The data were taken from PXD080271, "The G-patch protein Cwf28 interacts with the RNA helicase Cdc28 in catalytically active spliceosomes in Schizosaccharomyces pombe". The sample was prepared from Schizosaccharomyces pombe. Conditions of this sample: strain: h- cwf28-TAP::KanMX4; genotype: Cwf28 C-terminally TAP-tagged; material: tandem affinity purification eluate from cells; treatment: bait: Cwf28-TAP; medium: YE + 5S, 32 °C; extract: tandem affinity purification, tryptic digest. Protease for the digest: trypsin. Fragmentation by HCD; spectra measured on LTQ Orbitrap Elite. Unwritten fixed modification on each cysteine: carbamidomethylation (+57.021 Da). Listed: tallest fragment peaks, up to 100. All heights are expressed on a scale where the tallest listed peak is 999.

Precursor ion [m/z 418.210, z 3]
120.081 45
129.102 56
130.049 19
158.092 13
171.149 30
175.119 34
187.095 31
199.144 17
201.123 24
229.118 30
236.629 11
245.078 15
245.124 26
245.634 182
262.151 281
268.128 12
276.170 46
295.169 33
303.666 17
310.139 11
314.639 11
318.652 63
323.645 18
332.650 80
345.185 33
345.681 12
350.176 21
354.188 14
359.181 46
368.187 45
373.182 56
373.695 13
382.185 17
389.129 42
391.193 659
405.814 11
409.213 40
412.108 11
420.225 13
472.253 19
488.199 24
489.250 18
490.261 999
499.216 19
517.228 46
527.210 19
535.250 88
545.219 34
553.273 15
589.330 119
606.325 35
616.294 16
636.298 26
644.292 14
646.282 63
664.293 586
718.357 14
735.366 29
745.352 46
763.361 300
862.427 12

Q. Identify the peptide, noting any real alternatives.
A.
1) FKGSDEVVESR (prob. 0.99)

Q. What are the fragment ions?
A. 120.081 immonium F | 158.092 y1-NH3 | 171.149 int. VV-CO | 175.119 y1 | 187.095 y3-H2O 2+ | 199.144 int. VV | 201.123 int. EV-CO | 229.118 int. EV | 236.629 y4-H2O 2+ | 245.078 int. DE | 245.124 y2-NH3 | 245.634 y4 2+ | 262.151 y2 | 268.128 b5 2+ | 276.170 b2 | 295.169 y5 2+ | 323.645 b6-H2O 2+ | 332.650 b6 2+ | 373.182 y3-H2O | 382.185 b7 2+ | 389.129 int. GSDE | 391.193 y3 | 420.225 b4 | 472.253 y4-H2O | 490.261 y4 | 535.250 b5 | 553.273 y10 2+ | 589.330 y5 | 636.298 a6 | 646.282 b6-H2O | 664.293 b6 | 735.366 a7 | 745.352 b7-H2O | 763.361 b7 | 862.427 b8

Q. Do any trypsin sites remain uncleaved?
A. Cleavage did not occur after K2; the total is 1.

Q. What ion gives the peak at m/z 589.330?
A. m/z 589.330 corresponds to y5, i.e. the last 5 residues (VVESR), charge 1+.